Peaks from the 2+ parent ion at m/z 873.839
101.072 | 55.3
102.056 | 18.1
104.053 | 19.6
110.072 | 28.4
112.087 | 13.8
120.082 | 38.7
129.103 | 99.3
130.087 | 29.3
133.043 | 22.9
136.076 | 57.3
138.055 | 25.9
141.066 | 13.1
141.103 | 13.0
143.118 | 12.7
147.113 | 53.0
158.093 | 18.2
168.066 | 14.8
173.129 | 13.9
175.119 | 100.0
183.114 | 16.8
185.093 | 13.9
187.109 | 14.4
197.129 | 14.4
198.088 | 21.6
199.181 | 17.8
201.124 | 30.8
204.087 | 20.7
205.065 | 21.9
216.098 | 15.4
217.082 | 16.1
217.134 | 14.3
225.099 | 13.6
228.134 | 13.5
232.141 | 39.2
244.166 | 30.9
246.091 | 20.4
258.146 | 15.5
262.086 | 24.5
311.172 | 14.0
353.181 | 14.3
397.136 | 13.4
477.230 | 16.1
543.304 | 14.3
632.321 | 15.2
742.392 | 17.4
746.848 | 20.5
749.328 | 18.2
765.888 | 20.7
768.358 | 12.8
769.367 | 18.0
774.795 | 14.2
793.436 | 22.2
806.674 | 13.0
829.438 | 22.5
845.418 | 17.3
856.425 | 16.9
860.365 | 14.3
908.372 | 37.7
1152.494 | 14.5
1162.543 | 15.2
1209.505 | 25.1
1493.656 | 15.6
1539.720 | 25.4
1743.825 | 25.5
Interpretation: M(ox)GGM(ox)EGPFGGGMENMGR
P(correct): 99%
Molecular formula: C68H107N21O25S4; Calculated mass: 1745.6630 Da; Intensity explained: 28%; Bond coverage: 7 of 16; Protein: Heterogeneous nuclear ribonucleoprotein M (HNRNPM, P52272); Neutral mass: 1745.663 Da
Ions assigned: y1+ = 175.119; y2+ = 232.141; Imm-F = 120.082; y9+ = 908.372; b3+ = 262.086; b2+ = 205.065; b3-CH4SO+ = 198.088; int(GGM) = 246.091; Imm-M = 104.053; y1-NH3+ = 158.093; Imm-E = 102.056; y4+ = 477.230; y11+ = 1152.494; Imm-R-NH3 = 112.087; b2-CH4SO+ = 141.066

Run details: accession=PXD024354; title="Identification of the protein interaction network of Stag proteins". This one is from Homo sapiens. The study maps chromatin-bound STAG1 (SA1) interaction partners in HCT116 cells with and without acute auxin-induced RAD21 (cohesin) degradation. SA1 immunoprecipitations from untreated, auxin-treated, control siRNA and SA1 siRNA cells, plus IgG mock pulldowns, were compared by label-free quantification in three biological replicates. Conditions of this sample: strain: HCT116 RAD21-mAID-mClover OsTIR1; material: chromatin-bound protein immunoprecipitate. The sample was digested using trypsin. Acquisition instrument: Q Exactive. Peaks come from MaxQuant's processed lists, in which most multiply charged fragments are given as 1+.